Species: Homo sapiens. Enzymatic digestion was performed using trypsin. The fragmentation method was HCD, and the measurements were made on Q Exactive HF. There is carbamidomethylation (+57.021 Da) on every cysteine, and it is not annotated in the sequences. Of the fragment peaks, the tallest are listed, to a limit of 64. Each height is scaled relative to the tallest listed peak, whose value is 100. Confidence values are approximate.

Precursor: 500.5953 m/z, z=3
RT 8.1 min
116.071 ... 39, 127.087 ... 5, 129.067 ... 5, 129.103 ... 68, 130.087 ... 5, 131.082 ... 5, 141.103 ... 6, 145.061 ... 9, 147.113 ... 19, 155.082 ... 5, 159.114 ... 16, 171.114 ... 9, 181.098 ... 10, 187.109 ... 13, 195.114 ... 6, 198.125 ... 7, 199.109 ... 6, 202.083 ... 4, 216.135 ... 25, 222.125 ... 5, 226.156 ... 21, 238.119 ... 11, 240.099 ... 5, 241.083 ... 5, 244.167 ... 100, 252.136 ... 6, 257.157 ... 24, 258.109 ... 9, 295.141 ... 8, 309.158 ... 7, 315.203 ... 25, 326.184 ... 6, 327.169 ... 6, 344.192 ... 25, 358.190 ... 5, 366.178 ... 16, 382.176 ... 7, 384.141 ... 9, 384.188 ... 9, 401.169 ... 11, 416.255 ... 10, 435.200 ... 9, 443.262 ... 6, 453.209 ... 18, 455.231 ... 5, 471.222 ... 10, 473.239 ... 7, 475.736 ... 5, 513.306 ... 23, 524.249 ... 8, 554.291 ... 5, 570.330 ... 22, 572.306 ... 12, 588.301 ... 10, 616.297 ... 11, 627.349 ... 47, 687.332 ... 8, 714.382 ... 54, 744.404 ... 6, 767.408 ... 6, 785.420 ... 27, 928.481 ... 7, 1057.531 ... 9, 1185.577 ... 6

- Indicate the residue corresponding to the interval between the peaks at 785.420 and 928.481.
  Delta = 143.061; match: glutamate (E) with methylation (residue mass 143.058).

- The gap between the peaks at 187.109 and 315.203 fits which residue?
  For a gap of 128.094, the match is lysine (K), with residue mass 128.095.

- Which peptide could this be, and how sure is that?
  - VSKQEE[Methyl]ASGGPTAPK	good

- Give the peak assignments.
  - 127.087: int GP-28
- 129.103: y1-18
- 130.087: y1-17
- 145.061: int SG
- 147.113: y1
- 155.082: int GP
- 159.114: a2
- 171.114: int PT-28
- 181.098: int PT-18
- 187.109: b2
- 198.125: int SK-18
- 199.109: int PT
- 202.083: int SGG
- 216.135: int SK
- 226.156: y2-18
- 240.099: int QE-18
- 244.167: y2
- 257.157: y5(2+)
- 258.109: int QE
- 315.203: b3
- 326.184: int SKQ-18
- 327.169: int GPTA
- 344.192: int SKQ
- 358.190: b6(2+)
- 401.169: int QEE[Methyl]
- 416.255: y4
- 443.262: b4
- 473.239: int SKQE
- 513.306: y5
- 554.291: b5-18
- 570.330: y6
- 572.306: b5
- 627.349: y7
- 714.382: y8
- 767.408: y9-18
- 785.420: y9
- 928.481: y10
- 1057.531: y11
- 1185.577: b12

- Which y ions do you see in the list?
  y1, y2, y4, y5, y6, y7, y8, y9, y10 and y11.